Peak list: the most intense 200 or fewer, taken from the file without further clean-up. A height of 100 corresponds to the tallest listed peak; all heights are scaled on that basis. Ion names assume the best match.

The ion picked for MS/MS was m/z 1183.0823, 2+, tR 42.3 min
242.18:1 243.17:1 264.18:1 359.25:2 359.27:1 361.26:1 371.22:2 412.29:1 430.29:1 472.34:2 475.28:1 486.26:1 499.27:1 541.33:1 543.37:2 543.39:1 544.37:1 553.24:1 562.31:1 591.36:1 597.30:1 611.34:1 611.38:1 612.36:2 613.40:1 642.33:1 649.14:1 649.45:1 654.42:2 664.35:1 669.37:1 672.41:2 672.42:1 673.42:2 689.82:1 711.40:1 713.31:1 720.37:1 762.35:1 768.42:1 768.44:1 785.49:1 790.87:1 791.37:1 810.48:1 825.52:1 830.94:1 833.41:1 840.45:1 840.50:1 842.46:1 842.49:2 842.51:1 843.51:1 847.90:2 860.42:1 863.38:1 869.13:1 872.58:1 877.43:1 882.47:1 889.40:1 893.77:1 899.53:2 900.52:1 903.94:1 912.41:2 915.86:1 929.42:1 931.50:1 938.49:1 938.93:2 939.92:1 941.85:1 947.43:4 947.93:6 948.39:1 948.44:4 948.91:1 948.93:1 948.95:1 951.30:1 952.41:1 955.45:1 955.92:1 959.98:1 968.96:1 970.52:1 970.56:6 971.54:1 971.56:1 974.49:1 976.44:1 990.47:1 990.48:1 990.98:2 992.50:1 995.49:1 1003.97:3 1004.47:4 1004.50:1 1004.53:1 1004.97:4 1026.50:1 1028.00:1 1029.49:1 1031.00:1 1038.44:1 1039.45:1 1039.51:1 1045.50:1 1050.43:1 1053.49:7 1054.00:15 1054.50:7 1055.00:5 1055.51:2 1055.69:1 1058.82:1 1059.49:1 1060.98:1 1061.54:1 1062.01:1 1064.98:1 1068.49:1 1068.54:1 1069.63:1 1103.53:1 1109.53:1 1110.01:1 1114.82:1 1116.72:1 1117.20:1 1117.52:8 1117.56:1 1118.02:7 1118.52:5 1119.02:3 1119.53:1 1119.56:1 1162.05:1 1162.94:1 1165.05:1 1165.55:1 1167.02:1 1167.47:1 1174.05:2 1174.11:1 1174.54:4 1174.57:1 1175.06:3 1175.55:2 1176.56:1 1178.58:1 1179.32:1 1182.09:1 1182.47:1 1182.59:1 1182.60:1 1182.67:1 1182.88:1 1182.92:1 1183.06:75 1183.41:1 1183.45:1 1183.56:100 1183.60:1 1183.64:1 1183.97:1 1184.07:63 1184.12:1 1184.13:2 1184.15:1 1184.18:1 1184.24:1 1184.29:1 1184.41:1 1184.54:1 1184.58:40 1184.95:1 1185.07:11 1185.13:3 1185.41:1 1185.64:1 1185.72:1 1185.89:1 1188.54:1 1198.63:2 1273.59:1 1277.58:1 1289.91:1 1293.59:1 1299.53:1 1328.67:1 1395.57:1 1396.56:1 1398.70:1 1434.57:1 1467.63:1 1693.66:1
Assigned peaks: 1117.52 -> b22++, 1054.50 -> y20++, 1053.49 -> b21++, 970.56 -> y10, 947.93 -> b19++, 1003.97 -> b20++, 543.37 -> y5, 1174.05 -> p-H2O++, 359.25 -> y3, 842.49 -> y8, 472.34 -> y4, 672.41 -> y6, 899.53 -> y9, 1198.63 -> y12, 654.42 -> y6-H2O, 486.26 -> b5, 1167.47 -> b11, 785.49 -> y7, 900.52 -> y9 M+1, 971.54 -> y10 M+1, 1398.70 -> y14, 1038.44 -> b10, 1395.57 -> b13, 1396.56 -> b13 M+1
Match: VGTNNHENTAEEVAGGIEAIVQL
Est. probability: 99%
Precursor mass error: -2.4 ppm
Matched intensity: 12%
Source protein: Platelet-activating factor acetylhydrolase IB subunit alpha2 (PAFAH1B2, P68402)
Protein positions: 102-124
Residues the ladder does not order: V1-T3, H6-T9, E12-V13

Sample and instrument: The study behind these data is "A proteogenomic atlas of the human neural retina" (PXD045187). Organism of origin: Homo sapiens. Conditions of this sample: material: neural retina; clinical group: healthy (no visual impairment). enzyme=chymotrypsin. The spectra were recorded on timsTOF Pro 2. Fragment tolerance: 0.5 m/z.